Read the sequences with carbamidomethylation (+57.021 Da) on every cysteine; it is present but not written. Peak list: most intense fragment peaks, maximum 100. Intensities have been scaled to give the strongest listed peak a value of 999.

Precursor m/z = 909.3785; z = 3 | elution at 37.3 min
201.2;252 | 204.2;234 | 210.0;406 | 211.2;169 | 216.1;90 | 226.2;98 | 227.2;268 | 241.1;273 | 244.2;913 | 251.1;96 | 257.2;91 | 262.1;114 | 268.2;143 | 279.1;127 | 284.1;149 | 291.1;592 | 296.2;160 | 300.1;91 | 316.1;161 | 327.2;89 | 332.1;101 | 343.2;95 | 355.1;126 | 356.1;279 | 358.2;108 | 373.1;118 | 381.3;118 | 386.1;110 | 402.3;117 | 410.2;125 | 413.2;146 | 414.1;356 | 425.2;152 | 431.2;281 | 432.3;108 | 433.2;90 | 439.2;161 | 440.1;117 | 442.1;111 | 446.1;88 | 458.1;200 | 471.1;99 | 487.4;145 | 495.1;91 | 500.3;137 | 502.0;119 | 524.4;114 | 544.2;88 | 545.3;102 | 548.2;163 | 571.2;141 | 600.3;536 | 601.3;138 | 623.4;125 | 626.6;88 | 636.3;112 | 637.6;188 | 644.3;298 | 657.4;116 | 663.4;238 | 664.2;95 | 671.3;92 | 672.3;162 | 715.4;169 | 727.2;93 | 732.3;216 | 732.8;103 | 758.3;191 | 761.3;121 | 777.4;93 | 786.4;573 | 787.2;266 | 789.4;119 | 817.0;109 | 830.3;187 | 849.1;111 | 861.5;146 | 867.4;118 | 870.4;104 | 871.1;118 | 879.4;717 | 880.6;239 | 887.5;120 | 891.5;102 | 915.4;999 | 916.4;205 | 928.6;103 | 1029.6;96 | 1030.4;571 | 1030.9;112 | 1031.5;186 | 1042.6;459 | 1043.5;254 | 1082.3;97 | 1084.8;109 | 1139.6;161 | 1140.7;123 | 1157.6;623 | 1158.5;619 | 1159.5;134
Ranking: none found

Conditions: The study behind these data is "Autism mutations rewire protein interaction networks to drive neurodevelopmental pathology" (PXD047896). The sample was obtained from Homo sapiens. Experimental condition: method: Orbitrap Fusion Lumos, label-free. The protein sample was treated with trypsin for digestion. Fragmentation was carried out by HCD. Fragment m/z values are accurate only to about 0.5.